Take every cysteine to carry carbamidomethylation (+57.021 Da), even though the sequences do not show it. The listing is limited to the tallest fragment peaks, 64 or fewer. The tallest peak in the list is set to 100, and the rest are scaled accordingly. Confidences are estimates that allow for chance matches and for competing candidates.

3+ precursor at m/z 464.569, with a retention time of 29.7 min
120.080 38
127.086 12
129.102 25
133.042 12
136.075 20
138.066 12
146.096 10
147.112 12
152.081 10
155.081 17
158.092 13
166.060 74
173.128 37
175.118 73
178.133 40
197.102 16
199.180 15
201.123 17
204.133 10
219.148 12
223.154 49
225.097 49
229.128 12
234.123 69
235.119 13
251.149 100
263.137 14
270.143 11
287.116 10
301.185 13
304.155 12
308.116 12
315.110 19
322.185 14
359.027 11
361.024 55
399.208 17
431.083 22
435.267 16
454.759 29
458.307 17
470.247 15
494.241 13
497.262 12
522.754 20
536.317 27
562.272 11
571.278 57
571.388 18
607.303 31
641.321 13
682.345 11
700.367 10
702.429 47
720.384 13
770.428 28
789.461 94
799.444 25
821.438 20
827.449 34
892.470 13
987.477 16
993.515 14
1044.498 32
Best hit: LHPGCGPHTIFR 99%
Modifications: only the fixed ones | Formula: C62H94N20O15S | Monoisotopic mass: 1390.6928 Da | Share of listed intensity explained: 35% | Protein match: Ubiquitin carboxyl-terminal hydrolase 19 (Usp19, Q3UJD6) | Protein positions: 374-385 | Taxon: Mus musculus
What each peak is:
120.080 38 immonium F
127.086 12 n/a
129.102 25 n/a
133.042 12 immonium C(cam)
136.075 20 n/a
138.066 12 n/a
146.096 10 n/a
147.112 12 n/a
152.081 10 n/a
155.081 17 n/a
158.092 13 y(1)-NH3
166.060 74 n/a
173.128 37 n/a
175.118 73 y(1)
178.133 40 n/a
197.102 16 n/a
199.180 15 n/a
201.123 17 n/a
204.133 10 n/a
219.148 12 n/a
223.154 49 a(2)
225.097 49 n/a
229.128 12 n/a
234.123 69 n/a
235.119 13 n/a
251.149 100 b(2)
263.137 14 n/a
270.143 11 n/a
287.116 10 n/a
301.185 13 n/a
304.155 12 n/a
308.116 12 n/a
315.110 19 PGC internal
322.185 14 y(2)
359.027 11 n/a
361.024 55 n/a
399.208 17 n/a
431.083 22 n/a
435.267 16 y(3)
454.759 29 n/a
458.307 17 n/a
470.247 15 n/a
494.241 13 y(8)++
497.262 12 n/a
522.754 20 y(9)++
536.317 27 y(4)
562.272 11 y(10)-H2O++
571.278 57 y(10)++
571.388 18 n/a
607.303 31 n/a
641.321 13 n/a
682.345 11 n/a
700.367 10 n/a
702.429 47 n/a
720.384 13 n/a
770.428 28 y(6)
789.461 94 n/a
799.444 25 n/a
821.438 20 n/a
827.449 34 y(7)
892.470 13 n/a
987.477 16 y(8)
993.515 14 n/a
1044.498 32 y(9)

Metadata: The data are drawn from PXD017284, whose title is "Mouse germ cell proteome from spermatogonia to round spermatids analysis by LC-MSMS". The sample comes from Mus musculus. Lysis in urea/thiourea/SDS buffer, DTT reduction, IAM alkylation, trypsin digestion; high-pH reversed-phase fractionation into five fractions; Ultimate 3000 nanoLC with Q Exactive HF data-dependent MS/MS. Conditions of this sample: material: male germ cells; fraction: fraction 5. Protein digestion was performed with trypsin. Setup: Q Exactive HF, HCD.